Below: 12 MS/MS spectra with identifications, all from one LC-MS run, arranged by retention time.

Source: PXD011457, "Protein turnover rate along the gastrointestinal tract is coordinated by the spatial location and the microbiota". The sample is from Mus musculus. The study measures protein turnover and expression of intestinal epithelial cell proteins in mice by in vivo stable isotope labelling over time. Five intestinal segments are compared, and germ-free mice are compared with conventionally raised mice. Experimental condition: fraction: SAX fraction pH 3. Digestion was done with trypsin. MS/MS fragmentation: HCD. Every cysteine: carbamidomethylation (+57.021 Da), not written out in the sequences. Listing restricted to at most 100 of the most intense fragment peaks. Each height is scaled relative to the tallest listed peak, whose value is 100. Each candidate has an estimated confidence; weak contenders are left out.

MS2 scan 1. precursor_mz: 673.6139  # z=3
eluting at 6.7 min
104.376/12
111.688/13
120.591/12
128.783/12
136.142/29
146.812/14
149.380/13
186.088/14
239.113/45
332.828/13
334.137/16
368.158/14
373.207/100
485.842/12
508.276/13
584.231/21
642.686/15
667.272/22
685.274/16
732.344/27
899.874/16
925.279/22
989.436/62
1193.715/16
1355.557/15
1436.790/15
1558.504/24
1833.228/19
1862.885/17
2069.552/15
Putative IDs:
1) THEDTTGQCGAETEEPEK [0.90]
Share of listed intensity explained: 52%; Bond coverage: 7 of 17
Peak annotations:
internal-GQ	186.088
b2	239.113
b6-H2O++	334.137
b3	368.158
y3	373.207
b5	584.231
b6-H2O	667.272
b6	685.274
y6	732.344
y9	989.436

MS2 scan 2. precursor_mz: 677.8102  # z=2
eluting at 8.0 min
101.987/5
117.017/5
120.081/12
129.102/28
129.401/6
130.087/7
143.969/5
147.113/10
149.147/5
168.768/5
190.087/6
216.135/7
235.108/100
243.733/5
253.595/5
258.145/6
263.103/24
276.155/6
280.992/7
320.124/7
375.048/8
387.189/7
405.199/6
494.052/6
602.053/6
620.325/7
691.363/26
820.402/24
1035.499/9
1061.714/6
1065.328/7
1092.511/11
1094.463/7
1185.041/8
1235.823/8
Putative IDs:
1) DFGSQEASKEEK [0.99]
Share of listed intensity explained: 73%; Bond coverage: 8 of 11
Peak annotations:
imm(F)	120.081
y1-H2O	129.102
y1-NH3	130.087
y1	147.113
internal-SK	216.135
a2	235.108
y2-H2O	258.145
b2	263.103
y2	276.155
b3	320.124
y3-H2O	387.189
y3	405.199
y5	620.325
y6	691.363
y7	820.402
y9	1035.499
y10	1092.511

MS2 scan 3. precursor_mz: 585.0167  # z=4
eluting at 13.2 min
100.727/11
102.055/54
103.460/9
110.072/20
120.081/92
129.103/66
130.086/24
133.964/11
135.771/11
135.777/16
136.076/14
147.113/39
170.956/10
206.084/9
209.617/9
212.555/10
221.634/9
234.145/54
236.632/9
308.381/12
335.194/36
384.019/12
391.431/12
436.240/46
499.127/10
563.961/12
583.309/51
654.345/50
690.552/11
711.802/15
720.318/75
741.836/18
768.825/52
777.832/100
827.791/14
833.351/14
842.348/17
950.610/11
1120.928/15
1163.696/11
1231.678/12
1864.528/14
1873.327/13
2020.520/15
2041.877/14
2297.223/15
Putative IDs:
1) SYYRRTHSDASDDEAFTTSK [0.90]
Share of listed intensity explained: 72%; Bond coverage: 8 of 19
Peak annotations:
imm(E)	102.055
imm(H)	110.072
imm(F)	120.081
y1-H2O	129.103
y1-NH3	130.086
imm(Y)	136.076
y1	147.113
y4-H2O++	209.617
y2	234.145
y3	335.194
y4	436.240
y5	583.309
y6	654.345
b12-NH3++	711.802
b12++	720.318
b13-H2O++	768.825
b13++	777.832
b14-H2O++	833.351
b14++	842.348

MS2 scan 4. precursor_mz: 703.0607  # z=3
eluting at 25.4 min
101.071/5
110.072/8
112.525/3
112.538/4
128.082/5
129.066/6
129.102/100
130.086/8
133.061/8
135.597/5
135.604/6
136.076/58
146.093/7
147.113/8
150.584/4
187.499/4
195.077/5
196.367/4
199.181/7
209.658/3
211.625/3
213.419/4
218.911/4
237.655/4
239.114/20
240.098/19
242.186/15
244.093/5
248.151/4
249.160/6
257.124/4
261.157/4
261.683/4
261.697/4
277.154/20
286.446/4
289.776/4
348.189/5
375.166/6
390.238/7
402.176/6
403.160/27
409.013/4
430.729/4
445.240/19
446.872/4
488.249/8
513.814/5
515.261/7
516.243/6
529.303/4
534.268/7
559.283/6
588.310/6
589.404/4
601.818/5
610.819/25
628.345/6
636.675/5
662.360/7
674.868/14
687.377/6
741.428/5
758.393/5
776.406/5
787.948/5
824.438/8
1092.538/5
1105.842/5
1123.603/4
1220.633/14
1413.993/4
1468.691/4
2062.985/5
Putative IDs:
1) QQYIILKPGEIHKNPSNK [0.99]
Share of listed intensity explained: 70%; Bond coverage: 11 of 17
Peak annotations:
a1	101.071
imm(H)	110.072
y1-H2O	129.102
y1-NH3	130.086
imm(Y)	136.076
y1	147.113
b2-H2O	239.114
b2-NH3	240.098
internal-LK	242.186
internal-YI-CO	249.160
b2	257.124
y2	261.157
internal-YI	277.154
y3	348.189
internal-YII	390.238
b3-H2O	402.176
b3-NH3	403.160
y4	445.240
b4-H2O	515.261
b4-NH3	516.243
internal-PGEIH	534.268
y5	559.283
y11-H2O++	601.818
y11++	610.819
b5-H2O	628.345
internal-PGEIHK	662.360
y12++	674.868
y6	687.377
b6-H2O	741.428
y14++	787.948
y7	824.438
y11	1220.633

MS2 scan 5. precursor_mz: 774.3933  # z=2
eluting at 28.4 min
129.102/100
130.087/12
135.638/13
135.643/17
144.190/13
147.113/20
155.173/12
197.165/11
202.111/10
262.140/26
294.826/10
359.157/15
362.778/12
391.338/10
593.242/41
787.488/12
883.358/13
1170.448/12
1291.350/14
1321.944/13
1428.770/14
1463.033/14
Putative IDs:
1) KLETQEILSEDDK [0.90]
Share of listed intensity explained: 52%; Bond coverage: 3 of 12
Peak annotations:
y1-H2O	129.102
y1-NH3	130.087
y1	147.113
y2	262.140
y3-H2O	359.157
y5	593.242

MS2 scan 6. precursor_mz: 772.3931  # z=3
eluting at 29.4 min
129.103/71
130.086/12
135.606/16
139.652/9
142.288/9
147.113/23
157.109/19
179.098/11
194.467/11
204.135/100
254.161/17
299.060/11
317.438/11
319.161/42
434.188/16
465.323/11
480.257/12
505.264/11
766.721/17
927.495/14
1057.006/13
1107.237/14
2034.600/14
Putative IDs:
1) RPPEEQRLYKDDQLLDDGK [0.90]
Share of listed intensity explained: 64%; Bond coverage: 6 of 18
Peak annotations:
y1-H2O	129.103
y1-NH3	130.086
y1	147.113
y2	204.135
b2	254.161
y3	319.161
y4	434.188
b4	480.257
p-NH3+++	766.721

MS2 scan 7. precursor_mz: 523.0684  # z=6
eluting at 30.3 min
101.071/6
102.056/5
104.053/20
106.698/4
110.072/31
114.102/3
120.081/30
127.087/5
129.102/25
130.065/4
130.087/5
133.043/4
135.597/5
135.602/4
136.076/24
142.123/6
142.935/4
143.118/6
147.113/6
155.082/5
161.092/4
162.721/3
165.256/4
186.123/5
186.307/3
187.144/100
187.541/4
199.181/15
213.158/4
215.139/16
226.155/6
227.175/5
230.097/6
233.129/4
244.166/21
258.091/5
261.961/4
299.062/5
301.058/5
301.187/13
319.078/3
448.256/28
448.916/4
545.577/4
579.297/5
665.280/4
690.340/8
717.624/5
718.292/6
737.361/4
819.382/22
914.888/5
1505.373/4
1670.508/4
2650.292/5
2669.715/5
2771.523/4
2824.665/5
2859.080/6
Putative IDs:
1) TLTSGGHAEHEGKPYCNHPCYSAMFGPK [0.90]
Share of listed intensity explained: 66%; Bond coverage: 8 of 27
Peak annotations:
imm(E)	102.056
imm(M)	104.053
imm(H)	110.072
imm(F)	120.081
internal-GP-CO	127.087
y1-H2O	129.102
y1-NH3	130.087
imm(C(cam))	133.043
imm(Y)	136.076
y1	147.113
internal-GP	155.082
internal-GK	186.123
a2	187.144
b2	215.139
y2-H2O	226.155
internal-PC-CO	230.097
y2	244.166
internal-PC	258.091
y3	301.187
y4	448.256
y5	579.297
y7	737.361
y15++	914.888

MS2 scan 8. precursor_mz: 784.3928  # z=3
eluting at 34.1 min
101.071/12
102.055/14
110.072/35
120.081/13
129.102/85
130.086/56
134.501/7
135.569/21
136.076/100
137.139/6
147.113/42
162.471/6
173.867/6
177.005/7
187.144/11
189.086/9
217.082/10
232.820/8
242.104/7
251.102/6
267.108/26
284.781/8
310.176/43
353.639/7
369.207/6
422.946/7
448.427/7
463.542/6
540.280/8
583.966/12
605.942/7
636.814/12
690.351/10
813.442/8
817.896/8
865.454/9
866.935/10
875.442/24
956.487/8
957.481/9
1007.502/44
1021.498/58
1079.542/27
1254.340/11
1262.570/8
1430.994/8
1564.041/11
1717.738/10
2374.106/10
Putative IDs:
1) HETRLVEVDSGRQIEYEYK [0.90]
Share of listed intensity explained: 65%; Bond coverage: 7 of 18
Peak annotations:
imm(Q)	101.071
imm(E)	102.055
imm(H)	110.072
y1-H2O	129.102
y1-NH3	130.086
imm(Y)	136.076
y1	147.113
b2	267.108
y2	310.176
b9++	540.280
y10++	636.814
b12++	690.351
b7	865.454
b15-NH3++	866.935
b15++	875.442
b17++	1021.498
b9	1079.542

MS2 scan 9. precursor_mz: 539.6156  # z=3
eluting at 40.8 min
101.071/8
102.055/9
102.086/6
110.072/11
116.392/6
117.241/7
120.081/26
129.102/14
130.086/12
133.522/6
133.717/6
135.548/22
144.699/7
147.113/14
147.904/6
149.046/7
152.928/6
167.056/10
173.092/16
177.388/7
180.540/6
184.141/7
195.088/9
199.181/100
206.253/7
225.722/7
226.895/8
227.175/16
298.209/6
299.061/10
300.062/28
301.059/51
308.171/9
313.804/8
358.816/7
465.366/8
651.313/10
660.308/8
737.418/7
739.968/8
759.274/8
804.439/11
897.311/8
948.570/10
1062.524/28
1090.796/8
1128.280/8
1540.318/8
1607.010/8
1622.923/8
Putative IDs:
1) LLAEQEELERQMK [0.90]
Share of listed intensity explained: 36%; Bond coverage: 5 of 12
Peak annotations:
imm(Q)	101.071
imm(E)	102.055
y1-H2O	129.102
y1-NH3	130.086
y1	147.113
a2	199.181
b2	227.175
b3	298.209
y10-H2O++	651.313
y6	804.439
y8	1062.524

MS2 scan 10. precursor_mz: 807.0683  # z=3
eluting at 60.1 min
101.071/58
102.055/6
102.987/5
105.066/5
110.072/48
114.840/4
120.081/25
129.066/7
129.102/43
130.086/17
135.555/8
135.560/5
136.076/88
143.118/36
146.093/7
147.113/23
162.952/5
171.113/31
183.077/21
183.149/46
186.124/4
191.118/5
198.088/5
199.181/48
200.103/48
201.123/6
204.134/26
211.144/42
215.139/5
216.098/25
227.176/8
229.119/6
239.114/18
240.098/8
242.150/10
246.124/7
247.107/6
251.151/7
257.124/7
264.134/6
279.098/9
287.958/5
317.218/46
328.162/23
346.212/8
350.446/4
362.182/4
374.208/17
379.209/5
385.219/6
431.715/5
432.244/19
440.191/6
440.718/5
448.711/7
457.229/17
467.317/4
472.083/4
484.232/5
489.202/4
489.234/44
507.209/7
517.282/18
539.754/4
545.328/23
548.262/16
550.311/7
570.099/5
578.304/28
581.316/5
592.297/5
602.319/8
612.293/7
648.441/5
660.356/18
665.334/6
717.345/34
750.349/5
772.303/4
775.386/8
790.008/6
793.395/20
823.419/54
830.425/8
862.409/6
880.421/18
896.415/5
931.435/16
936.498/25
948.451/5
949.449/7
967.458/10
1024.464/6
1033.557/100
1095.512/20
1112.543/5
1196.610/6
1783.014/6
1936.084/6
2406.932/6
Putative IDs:
1) AQQIHSQSSQQYPLYDLDLGK [0.99]
Share of listed intensity explained: 79%; Bond coverage: 18 of 20
Peak annotations:
imm(Q)	101.071
imm(H)	110.072
y1-H2O	129.102
y1-NH3	130.086
imm(Y)	136.076
internal-LG-CO	143.118
y1	147.113
internal-LG	171.113
b2-NH3	183.077
internal-PL-CO	183.149
y2-H2O	186.124
internal-SQ-H2O	198.088
b2	200.103
internal-DL-CO	201.123
y2	204.134
internal-PL	211.144
internal-SQ	216.098
internal-DL	229.119
internal-QI	242.150
internal-IH	251.151
internal-QQ	257.124
internal-YD	279.098
y3	317.218
b3	328.162
internal-YPL	374.208
internal-QIH	379.209
b8-H2O++	431.715
y4	432.244
internal-HSQS	440.191
b8++	440.718
internal-DLDL	457.229
b9++	484.232
internal-PLYD	489.234
internal-YDLD	507.209
y9++	517.282
b10-NH3++	539.754
y5	545.328
b10++	548.262
a5	550.311
b5	578.304
internal-PLYDL	602.319
b11++	612.293
y6	660.356
b6	665.334
internal-PLYDLD	717.345
b7-H2O	775.386
b7	793.395
y7	823.419
b8-H2O	862.409
b8	880.421
y8	936.498
b9-H2O	949.449
b9	967.458
y9	1033.557
b10	1095.512
y10	1196.610

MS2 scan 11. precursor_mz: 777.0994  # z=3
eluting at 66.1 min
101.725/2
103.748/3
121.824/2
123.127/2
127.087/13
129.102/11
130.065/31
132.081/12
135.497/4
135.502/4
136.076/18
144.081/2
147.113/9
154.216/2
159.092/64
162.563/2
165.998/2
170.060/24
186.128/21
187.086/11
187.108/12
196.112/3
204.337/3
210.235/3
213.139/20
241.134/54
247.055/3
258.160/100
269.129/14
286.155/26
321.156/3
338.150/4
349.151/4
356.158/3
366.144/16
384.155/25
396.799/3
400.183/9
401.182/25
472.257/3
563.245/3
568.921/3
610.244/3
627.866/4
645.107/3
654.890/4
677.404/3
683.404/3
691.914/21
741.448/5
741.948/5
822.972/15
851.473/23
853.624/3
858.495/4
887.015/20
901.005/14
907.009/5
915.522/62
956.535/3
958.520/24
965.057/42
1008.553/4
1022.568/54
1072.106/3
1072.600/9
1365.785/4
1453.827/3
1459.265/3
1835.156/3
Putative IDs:
1) WVDVGGAYVGPTQNRILRLSK [0.99]
Share of listed intensity explained: 55%; Bond coverage: 10 of 20
Peak annotations:
y1-H2O	129.102
imm(Y)	136.076
y1	147.113
imm(W)	159.092
a2	258.160
b2	286.155
internal-GGAY	349.151
b3	401.182
y11-NH3++	654.890
y12-NH3++	683.404
y12++	691.914
y13++	741.448
y13++ isotope	741.948
y14++	822.972
y15++	858.495
y16++	887.015
y17-NH3++	907.009
y17++	915.522
y18-NH3++	956.535
y18++	965.057
y19++	1022.568
y20++	1072.106
y12-NH3	1365.785

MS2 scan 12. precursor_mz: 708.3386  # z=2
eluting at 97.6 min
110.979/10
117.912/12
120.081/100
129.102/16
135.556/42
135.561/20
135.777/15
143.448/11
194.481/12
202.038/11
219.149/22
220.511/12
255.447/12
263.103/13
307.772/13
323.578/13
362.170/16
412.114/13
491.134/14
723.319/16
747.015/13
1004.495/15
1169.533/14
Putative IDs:
1) VFDAFLNMMAEK [0.90]
Share of listed intensity explained: 42%; Bond coverage: 3 of 11
Peak annotations:
imm(F)	120.081
y1-H2O	129.102
a2	219.149
b3	362.170
y6	723.319
y10	1169.533